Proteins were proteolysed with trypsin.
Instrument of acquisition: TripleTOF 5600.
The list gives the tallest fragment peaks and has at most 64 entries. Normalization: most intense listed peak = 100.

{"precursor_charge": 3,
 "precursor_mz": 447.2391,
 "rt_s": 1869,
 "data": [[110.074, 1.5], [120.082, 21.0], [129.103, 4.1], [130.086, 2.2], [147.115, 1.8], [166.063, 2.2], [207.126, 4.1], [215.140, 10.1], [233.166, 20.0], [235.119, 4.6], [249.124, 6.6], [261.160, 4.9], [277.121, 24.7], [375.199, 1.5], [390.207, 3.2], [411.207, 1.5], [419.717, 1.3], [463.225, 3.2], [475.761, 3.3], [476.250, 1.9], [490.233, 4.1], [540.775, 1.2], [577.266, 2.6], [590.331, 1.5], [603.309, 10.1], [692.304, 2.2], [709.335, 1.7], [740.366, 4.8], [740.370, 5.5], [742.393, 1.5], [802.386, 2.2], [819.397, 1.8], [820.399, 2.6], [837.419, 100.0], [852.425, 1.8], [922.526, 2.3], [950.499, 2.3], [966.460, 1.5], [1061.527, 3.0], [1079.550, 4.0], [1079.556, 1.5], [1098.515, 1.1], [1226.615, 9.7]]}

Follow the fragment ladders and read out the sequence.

In neutral form, the 3+ precursor at m/z 447.2391 has a mass of 1338.695 Da.

The y-ion series, read from the C-terminus, with a start of 19.018 (water plus a proton):
y1 147.115: +128.097 = K
y3 375.199: +228.084 = a gap, perhaps M + P, or N + N
y4 490.233: +115.034 = D
y5 603.309: +113.076 = L/I
y6 740.370: +137.061 = H
y7 837.419: +97.049 = P
y8 950.499: +113.080 = L/I
y10 1226.615: +276.116 = a gap, perhaps E + F
Taking the last y ion from MH+ leaves 113.09 = L/I

b-ion series, N-terminus onward, starting at 1.007 (a proton):
b2 261.160: +260.153 = a gap, perhaps F + L/I
b3 390.207: +129.047 = E
b 1079.550: +689.343 = an unread stretch
Spacing between the final b ion and MH+ minus water: 242.14 = a gap, perhaps E + L/I, or K + N

Given the precursor mass, the b ion at 261.160 and the y ion at 1226.615 break bonds that are 147.06 apart: F
Given the precursor mass, the b ion at 1079.550 and the y ion at 375.199 break bonds that are 114.04 apart: N
Given the precursor mass, the b ion at 1079.550 and the y ion at 147.115 break bonds that are 114.05 apart: N

Result: LFEIPHIDNNK, 1338.693 Da (calculated). The mass differences alone cannot distinguish L from I.

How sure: 99%
Assigned peaks:
  837.42 y(7)+
  277.12 int. FE
  120.08 immonium F
  233.17 a(2)+
  603.31 y(5)+
  1226.62 y(10)+
  249.12 int. FE-CO
  740.37 y(6)+
  261.16 b(2)+
  235.12 int. PH
  490.23 y(4)+
  129.10 y(1)-H2O+
  207.13 int. PH-CO
  1079.55 b(9)+
  475.76 y(8)++
  390.21 b(3)+
  1061.53 b(9)-H2O+
  820.40 y(7)-NH3+
  950.50 y(8)+
  130.09 y(1)-NH3+
  147.12 y(1)+
  819.40 y(7)-H2O+
  110.07 immonium H
  375.20 y(3)+